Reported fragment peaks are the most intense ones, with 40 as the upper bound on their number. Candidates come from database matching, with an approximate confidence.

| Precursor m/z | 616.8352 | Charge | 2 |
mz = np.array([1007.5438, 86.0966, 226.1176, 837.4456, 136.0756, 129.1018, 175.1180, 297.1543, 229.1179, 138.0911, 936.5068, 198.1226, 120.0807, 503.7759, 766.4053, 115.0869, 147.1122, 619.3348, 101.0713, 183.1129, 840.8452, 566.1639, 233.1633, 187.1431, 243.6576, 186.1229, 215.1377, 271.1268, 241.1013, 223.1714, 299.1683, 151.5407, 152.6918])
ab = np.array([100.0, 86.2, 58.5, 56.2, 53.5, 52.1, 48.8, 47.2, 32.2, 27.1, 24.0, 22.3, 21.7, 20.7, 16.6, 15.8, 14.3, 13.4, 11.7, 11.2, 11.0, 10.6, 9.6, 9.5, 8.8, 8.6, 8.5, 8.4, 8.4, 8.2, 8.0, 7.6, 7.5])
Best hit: PQAVAFTEITR 99%
Mass error: -0.2 ppm | Intensity explained: 63% | Cleavages seen: 6 of 10 | Species: Flavobacterium johnsoniae | Peptide ends: one end was not made by the enzyme | Stretches of unproven order: P1-Q2, T7-T10
Peak assignments: imm L/I (86.0966) | imm Q (101.0713) | imm F (120.0807) | y1 (175.1180) | IT-CO internal (187.1431) | a2 (198.1226) | IT internal (215.1377) | b2 (226.1176) | b3 (297.1543) | QAV internal (299.1683) | y5 (619.3348) | y6 (766.4053) | y7 (837.4456) | y8 (936.5068) | y9 (1007.5438)

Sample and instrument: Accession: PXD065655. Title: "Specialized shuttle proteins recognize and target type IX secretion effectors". The biological material was derived from Flavobacterium johnsoniae. Sample details: strain: CJ1827 (streptomycin-resistant derivative of ATCC 17061); material: cell lysate; medium: Casitone Yeast Extract (CYE); extract: anti-GFP co-immunoprecipitation after DSSO cross-linking. Digestion protease: trypsin. Instrument | Q Exactive Plus. Peaks come from MaxQuant's processed lists, in which most multiply charged fragments are given as 1+.